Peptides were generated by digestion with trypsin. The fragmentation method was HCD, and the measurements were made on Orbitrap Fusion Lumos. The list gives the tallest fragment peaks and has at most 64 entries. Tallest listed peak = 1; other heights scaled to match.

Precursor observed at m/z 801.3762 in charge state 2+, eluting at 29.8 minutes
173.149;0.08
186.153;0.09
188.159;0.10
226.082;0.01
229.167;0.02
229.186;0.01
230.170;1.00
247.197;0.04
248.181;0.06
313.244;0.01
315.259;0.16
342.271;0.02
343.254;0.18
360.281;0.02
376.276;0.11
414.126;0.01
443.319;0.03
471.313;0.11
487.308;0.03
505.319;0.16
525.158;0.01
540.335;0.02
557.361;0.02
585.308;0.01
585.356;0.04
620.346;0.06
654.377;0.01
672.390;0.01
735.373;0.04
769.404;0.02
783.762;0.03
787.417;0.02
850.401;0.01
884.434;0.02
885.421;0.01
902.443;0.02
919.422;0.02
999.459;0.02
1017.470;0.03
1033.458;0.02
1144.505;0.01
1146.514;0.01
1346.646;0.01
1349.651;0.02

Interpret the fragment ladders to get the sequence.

For the precursor at m/z 801.3762 in charge state 2+, the neutral mass is 1600.738 Da.

y-ion series, C-terminus onward, starting at 19.018 (water plus a proton):
y1 376.276: +357.258 = K(+229.16)
y2 505.319: +129.043 = E
y3 620.346: +115.027 = D
y4 735.373: +115.027 = D
y5 850.401: +115.028 = D
Difference between MH+ and the last y ion: 751.34 = a gap that this step does not resolve

Stepping through the b ions from the N-terminus, beginning from a proton (1.007):
b1 343.254: +342.247 = L/I with the terminal +229.16
b2 471.313: +128.059 = Q
b3 585.356: +114.043 = N

Across the two ladders, b 585.356 to the complement of y 850.401: 167.00 = S(+79.97)

The matched peptide is [TMT6plex]-LQNS[Phospho]DDDEK[TMT6plex], calculated mass 1600.739 Da. Caveat: nothing in these steps tells L from I.

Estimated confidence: 0.99
Peak assignments:
- 230.170: whole tag
- 315.259: a(1)
- 343.254: b(1)
- 376.276: y(1)
- 443.319: a(2)
- 471.313: b(2)
- 487.308: y(2)-H2O
- 505.319: y(2)
- 557.361: a(3)
- 585.356: b(3)
- 620.346: y(3)
- 654.377: b(4)-H3PO4
- 735.373: y(4)
- 769.404: b(5)-H3PO4
- 850.401: y(5)
- 884.434: b(6)-H3PO4
- 919.422: y(6)-H3PO4
- 999.459: b(7)-H3PO4
- 1033.458: y(7)-H3PO4